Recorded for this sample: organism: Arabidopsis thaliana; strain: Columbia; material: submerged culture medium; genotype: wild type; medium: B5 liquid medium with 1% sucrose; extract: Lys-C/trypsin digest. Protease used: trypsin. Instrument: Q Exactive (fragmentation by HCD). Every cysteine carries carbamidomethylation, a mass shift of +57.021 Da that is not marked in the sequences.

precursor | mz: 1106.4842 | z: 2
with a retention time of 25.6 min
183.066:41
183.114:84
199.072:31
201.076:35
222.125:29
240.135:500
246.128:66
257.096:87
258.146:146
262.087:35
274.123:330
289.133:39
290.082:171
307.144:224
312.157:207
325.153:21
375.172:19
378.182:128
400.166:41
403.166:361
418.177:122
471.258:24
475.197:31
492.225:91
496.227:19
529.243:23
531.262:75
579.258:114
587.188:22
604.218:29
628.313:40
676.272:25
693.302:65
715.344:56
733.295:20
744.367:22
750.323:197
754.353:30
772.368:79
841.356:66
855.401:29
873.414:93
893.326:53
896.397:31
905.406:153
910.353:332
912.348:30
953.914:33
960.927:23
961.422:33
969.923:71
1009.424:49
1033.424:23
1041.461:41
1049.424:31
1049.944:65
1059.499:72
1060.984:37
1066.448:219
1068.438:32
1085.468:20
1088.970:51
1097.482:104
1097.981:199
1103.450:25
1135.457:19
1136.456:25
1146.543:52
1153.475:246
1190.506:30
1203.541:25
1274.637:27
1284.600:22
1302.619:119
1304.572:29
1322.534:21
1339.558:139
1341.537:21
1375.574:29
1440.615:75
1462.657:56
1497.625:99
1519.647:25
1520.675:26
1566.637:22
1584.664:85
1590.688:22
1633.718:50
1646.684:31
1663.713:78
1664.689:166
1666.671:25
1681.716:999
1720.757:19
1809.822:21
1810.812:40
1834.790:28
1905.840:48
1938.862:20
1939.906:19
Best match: LCEKPSGTWSGVCGNSNACK, 0.99
PTMs: only the fixed ones; Chemical formula: C89H142N28O32S3; Calculated mass: 2210.9507 Da; Error: +1.4 ppm; Share of listed intensity explained: 86%; Bonds covered: 19 of 19; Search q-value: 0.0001; Stretches of unproven order: none
Marked peaks:
int(EK-18) 240.135
a2 246.128
int(EK) 258.146
int(CE-28) 262.087
b2 274.123
y2-18 289.133
int(CE) 290.082
y2 307.144
a3 375.172
y3 378.182
int(CEK-18) 400.166
b3 403.166
int(CEK) 418.177
y4-17 475.197
y4 492.225
int(PSGTW) 529.243
b4 531.262
y5 579.258
b5 628.313
y6-17 676.272
y6 693.302
b6 715.344
y7-17 733.295
y7 750.323
b7-18 754.353
b7 772.368
y16^2 841.356
b8-18 855.401
b8 873.414
y8-17 893.326
y17-18^2 896.397
y17^2 905.406
y8 910.353
y18-18^2 960.927
y18-17^2 961.422
y18^2 969.923
y9 1009.424
b19^2 1033.424
y10-17 1049.424
y19^2 1049.944
b9 1059.499
y10 1066.448
p-18^2 1097.482
p-17^2 1097.981
y11-18 1135.457
y11-17 1136.456
b10 1146.543
y11 1153.475
b11 1203.541
b12-18 1284.600
b12 1302.619
y12-17 1322.534
y12 1339.558
y13 1440.615
b13 1462.657
y14 1497.625
y15-18 1566.637
y15 1584.664
b15 1633.718
y16-18 1663.713
y16-17 1664.689
y16 1681.716
b16 1720.757
y17 1809.822
y17 13C 1810.812
b17 1834.790
b18 1905.840
y18 1938.862